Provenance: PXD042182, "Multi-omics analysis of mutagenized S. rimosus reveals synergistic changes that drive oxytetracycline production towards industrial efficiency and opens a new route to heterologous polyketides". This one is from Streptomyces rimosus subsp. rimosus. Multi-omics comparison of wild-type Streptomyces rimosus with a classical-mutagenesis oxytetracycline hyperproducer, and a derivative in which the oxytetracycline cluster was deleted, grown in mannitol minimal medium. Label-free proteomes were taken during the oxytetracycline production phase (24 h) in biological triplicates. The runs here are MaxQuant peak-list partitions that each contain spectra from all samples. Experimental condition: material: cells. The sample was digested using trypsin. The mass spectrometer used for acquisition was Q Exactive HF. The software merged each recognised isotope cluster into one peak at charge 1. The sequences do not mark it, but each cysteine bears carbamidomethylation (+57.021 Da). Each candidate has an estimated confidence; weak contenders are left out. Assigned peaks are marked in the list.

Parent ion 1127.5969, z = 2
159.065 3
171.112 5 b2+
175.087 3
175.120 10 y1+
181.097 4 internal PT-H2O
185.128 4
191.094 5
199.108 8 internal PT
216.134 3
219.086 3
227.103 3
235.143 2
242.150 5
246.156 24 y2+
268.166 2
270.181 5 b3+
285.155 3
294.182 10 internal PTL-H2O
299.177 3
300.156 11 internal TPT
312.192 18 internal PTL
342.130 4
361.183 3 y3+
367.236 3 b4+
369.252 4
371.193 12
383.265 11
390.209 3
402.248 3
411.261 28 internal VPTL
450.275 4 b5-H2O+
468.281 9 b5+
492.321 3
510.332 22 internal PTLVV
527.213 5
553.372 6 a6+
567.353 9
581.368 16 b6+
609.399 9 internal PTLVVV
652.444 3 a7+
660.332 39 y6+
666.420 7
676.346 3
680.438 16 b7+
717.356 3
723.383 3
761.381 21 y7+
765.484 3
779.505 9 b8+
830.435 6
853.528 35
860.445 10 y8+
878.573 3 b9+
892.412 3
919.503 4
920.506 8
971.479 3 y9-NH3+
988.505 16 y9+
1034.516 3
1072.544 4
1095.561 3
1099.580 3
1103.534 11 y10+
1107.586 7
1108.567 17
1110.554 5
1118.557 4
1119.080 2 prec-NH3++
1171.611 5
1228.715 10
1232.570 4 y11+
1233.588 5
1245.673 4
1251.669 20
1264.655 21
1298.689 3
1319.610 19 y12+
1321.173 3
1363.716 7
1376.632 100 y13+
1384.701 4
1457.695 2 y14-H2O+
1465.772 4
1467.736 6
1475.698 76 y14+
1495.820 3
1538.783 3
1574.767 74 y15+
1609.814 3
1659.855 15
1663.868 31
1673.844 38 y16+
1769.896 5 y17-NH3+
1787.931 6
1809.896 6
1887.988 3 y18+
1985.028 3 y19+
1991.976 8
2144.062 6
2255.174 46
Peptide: IGVPTLVVVGSEDQVTPTTDAR (confident, 99%)
Calculated monoisotopic mass: 2253.1852 Da
Share of listed intensity explained: 60%
Backbone bonds with an ion: 18 of 21
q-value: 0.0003
From protein: 3-oxoadipate enol-lactonase 2 (catD1, A0ABY3YWI8)
Protein positions: 203-224
Protein's organism: Streptomyces rimosus
Neutral mass: 2253.179 Da
Order not shown by the fragments: I1-G2, P17-T19